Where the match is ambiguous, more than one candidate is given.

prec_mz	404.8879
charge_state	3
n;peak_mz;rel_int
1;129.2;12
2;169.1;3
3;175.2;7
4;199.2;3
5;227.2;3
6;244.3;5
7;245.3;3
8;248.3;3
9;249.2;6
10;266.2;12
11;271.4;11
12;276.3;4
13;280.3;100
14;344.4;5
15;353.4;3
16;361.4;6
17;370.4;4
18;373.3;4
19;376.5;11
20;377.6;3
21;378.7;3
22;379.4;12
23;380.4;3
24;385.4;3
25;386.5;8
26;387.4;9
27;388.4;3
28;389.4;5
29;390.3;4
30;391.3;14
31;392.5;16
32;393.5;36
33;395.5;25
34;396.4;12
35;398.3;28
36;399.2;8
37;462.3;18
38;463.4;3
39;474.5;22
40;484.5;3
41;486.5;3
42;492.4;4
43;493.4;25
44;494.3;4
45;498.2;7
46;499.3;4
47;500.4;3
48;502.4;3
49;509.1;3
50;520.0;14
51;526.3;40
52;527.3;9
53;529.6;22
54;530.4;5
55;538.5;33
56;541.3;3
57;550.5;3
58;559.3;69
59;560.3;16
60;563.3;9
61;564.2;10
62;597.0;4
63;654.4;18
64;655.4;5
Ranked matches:
- HQIFKPATDR, near certain, 99%
Modifications: none; Theoretical neutral mass: 1211.6411 Da; Precursor mass error: +0.6 ppm; Explained intensity: 56%; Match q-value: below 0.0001; From protein: Small ribosomal subunit protein mS31 (A0A8W8JDX6); Protein positions: 563-572; Protein's organism: Magallana gigas; Observed mass: 1211.642 Da; Stretches of unproven order: T8-D9
Ion assignments: 175.2 [y1], 391.3 [y3], 462.3 [y4], 559.3 [y5], 280.3 [y5++], 344.4 [y6++], 474.5 [y8++], 538.5 [y9++], 266.2 [b2], 379.4 [b3], 526.3 [b4], 654.4 [b5], 376.5 [b6++], 520.0 [b9++], 373.3 [y3-H2O], 271.4 [y5-H2O++], 380.4 [b3 isotope], 463.4 [y4 isotope], 527.3 [b4 isotope], 560.3 [y5 isotope], 655.4 [b5 isotope]

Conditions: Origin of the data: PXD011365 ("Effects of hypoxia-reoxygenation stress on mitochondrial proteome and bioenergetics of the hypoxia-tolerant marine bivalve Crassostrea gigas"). The material is from Magallana gigas. Digestion protease: trypsin. Fragment masses are of low resolution, good to about 0.5 m/z.